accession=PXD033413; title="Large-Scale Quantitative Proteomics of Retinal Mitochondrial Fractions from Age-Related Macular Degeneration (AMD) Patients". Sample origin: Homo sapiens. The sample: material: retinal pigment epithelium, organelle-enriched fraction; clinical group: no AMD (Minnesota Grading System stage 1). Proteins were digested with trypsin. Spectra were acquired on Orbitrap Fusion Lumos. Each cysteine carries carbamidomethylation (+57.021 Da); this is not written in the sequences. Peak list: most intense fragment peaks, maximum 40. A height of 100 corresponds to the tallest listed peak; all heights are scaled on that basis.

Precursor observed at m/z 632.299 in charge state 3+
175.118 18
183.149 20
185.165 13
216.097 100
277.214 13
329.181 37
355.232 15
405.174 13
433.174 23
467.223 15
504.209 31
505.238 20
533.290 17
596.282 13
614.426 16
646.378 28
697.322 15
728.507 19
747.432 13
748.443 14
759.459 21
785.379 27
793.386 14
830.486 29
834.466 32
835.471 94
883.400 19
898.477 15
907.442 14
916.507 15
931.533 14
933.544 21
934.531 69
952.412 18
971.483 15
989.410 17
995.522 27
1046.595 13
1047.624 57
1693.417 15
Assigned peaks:
* 175.118 = y1
* 467.223 = y3
* 989.410 = y7
* 793.386 = b6
Rank 1: EFFQQIIEYTEEYR (probable, 90%)
Molecular formula: C88H123N19O28; Bond coverage: 4 of 13